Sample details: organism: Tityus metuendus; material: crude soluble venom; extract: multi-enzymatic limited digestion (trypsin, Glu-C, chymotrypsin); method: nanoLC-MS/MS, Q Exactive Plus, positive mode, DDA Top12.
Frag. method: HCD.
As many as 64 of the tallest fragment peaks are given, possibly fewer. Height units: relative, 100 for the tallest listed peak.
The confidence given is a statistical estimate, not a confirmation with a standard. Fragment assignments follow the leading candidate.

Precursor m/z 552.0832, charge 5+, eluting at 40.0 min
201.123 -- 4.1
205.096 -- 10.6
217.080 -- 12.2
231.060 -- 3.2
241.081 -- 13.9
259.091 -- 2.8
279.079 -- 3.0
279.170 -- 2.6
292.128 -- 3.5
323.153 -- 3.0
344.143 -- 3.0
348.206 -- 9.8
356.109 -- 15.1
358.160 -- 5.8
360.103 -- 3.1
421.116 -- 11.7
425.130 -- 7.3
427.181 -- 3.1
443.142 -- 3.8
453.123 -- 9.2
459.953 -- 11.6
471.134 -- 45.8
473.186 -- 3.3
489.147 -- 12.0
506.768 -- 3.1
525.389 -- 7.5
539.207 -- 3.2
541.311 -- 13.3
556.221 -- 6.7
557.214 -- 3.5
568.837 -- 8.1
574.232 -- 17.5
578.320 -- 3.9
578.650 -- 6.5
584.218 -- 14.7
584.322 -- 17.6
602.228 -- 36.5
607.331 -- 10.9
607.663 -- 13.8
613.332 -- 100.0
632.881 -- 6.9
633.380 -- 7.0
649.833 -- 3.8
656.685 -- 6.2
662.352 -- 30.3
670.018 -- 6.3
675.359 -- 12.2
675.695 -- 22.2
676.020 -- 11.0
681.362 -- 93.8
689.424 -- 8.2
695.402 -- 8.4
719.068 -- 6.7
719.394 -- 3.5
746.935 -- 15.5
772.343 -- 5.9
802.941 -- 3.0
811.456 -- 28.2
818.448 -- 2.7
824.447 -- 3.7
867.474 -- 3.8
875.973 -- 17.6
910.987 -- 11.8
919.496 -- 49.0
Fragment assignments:
  205.10 internal GF
  217.08 internal SE
  231.06 internal DD
  241.08 b2-H2O
  259.09 b2
  292.13 internal GFS
  344.14 internal DDL
  348.21 y6^2
  356.11 b3-H2O
  358.16 internal EDL
  360.10 internal EDD
  459.95 y12^3
  471.13 b4-H2O
  473.19 internal EDDL
  489.15 b4
  541.31 y14^3
  568.84 y10^2
  574.23 a5
  584.22 b5-H2O
  584.32 y15^3
  602.23 b5
  613.33 y16^3
  632.88 y11^2
  633.38 y11^2+i
  662.35 y17^3
  681.36 y18^3
  689.42 y12^2
  695.40 y6
  746.94 y13^2
  772.34 b7
  802.94 y14-NH3^2
  811.46 y14^2
  824.45 y7
  867.47 y15-NH3^2
  875.97 y15^2
  910.99 y16-NH3^2
  919.50 y16^2
Best candidate: EEDDLLGFSEEDLKAIKEHRAKNA-[Amidated], firm, 99%
PTMs: amidation on the C-terminus; Elemental formula: C118H190N34O42; Mass error: +0.7 ppm; Bond coverage: 14 of 23; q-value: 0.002; Stretches of unproven order: A15-K17, H19-A24